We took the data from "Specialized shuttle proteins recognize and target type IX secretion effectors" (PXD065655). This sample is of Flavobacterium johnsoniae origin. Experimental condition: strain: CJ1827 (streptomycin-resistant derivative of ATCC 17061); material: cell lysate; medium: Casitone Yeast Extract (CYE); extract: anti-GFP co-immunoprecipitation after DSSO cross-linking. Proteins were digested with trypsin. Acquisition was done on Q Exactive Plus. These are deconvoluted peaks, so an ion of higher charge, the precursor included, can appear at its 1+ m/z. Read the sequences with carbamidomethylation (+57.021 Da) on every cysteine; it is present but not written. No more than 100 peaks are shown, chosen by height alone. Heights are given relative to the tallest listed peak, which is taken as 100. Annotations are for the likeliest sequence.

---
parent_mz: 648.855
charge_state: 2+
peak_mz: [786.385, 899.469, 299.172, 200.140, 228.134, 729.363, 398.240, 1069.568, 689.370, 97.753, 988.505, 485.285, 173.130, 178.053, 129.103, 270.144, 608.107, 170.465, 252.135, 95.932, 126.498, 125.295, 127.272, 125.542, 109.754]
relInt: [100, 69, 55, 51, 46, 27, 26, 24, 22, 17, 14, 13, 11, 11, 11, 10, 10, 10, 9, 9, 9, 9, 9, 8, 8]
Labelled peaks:
200.14 → a2
228.13 → b2
299.17 → b3
398.24 → b4
729.36 → y7
786.39 → y8
899.47 → y9
1069.57 → y11
First choice: NIAVIGPNANASR (90%)
Elemental formula: C54H93N19O18; Calculated mass: 1295.6946 Da